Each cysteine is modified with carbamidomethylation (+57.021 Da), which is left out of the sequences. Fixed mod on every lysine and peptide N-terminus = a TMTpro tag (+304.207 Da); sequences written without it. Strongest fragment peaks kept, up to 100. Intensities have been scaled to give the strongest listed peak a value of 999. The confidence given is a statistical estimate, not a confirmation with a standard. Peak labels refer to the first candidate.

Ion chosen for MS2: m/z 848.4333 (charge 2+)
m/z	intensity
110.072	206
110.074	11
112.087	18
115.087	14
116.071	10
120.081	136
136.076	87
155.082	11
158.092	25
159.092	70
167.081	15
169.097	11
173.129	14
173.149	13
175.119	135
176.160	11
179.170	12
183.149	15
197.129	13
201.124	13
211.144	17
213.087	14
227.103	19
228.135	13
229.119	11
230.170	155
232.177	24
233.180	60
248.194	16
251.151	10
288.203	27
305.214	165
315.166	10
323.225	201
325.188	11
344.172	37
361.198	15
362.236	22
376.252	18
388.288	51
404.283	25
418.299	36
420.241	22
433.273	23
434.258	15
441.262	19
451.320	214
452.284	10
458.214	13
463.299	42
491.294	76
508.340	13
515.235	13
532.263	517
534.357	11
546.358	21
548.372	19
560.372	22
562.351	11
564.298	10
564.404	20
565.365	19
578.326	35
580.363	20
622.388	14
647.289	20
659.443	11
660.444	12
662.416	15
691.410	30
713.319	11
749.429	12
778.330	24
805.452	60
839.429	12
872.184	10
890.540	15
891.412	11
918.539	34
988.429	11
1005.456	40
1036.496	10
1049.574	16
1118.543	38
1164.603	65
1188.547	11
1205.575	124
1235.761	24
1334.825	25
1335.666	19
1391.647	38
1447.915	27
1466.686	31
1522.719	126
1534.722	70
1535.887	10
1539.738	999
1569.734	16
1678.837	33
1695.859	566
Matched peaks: y1 (175.119), y2 (361.198), y4 (532.263), y5 (647.289), y6 (778.330), y7 (891.412), y8 (1005.456), y9 (1118.543), y10 (1205.575), b1 (491.294), b2 (578.326), b3 (691.410), b4 (805.452), b5 (918.539), b6 (1049.574), b7 (1164.603), b9 (1335.666), y1-NH3 (158.092), y2-NH3 (344.172), y3-NH3 (458.214), y4-NH3 (515.235), y8-NH3 (988.429), y10-NH3 (1188.547), a1 (463.299), a5 (890.540), parent-H2O++ (839.429), parent (1695.859), SLN internal (315.166), imm(R-NH3) (112.087), imm(W) (159.092), whole tag (305.214)
Candidates, best first:
1) WSLNLMDGNWR - 99%
Error: -0.2 ppm
Intensity explained: 41%
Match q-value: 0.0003
Source protein: Calpain-2 catalytic subunit (LOC103056946, A0A9F2NI13)
Location: 356-366
Taxon: Python bivittatus
Neutral mass: 1694.852 Da
Stretches of unproven order: G8-N9

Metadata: Species sampled: Python bivittatus. The sample: material: heart ventricle tissue; mixed: pooled feeding timepoints (TMT multiplex). Enzyme: trypsin. Instrument for these spectra: Q Exactive HF-X. Fragment peaks have been charge-reduced to 1+ wherever their charge could be determined.